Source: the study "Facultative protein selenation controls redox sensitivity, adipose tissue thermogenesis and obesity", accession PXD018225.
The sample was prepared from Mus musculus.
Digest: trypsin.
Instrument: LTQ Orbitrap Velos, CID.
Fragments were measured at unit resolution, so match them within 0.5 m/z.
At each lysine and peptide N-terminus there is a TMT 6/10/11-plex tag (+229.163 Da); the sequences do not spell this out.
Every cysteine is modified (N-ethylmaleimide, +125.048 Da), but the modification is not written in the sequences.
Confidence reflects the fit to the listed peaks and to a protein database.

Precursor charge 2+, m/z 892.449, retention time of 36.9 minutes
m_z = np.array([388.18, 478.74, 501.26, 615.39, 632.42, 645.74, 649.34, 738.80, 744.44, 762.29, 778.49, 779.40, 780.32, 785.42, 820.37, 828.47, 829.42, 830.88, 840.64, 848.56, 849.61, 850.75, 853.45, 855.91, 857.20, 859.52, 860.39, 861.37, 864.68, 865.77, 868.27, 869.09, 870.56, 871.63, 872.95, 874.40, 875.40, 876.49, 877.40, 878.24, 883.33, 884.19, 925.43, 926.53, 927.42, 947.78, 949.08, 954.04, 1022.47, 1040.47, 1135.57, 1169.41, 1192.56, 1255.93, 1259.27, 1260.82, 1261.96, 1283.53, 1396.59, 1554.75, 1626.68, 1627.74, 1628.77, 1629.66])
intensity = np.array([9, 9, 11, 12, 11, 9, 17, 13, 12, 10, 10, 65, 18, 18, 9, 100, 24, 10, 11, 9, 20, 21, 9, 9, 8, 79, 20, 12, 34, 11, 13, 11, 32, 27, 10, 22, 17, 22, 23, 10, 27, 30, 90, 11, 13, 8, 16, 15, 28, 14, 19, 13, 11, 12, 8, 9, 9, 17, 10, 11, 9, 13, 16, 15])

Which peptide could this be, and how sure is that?
- SALNEDYIGSGWSR (high, 99%)

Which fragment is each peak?
388.18  b2
501.26  b3
615.39  b4
649.34  y6
744.44  b5
762.29  y7
859.52  b6
860.39  b6 isotope
883.33  prec-H2O++
925.43  y8
926.53  y8 isotope
1022.47  b7
1040.47  y9
1135.57  b8
1169.41  y10
1192.56  b9
1283.53  y11
1396.59  y12

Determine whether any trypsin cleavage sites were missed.
None present.

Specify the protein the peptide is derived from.
Nuclease EXOG, mitochondrial (Exog, Q8C163), residues 125 to 138.

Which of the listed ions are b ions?
b2, b3, b4, b5, b6, b7, b8 and b9.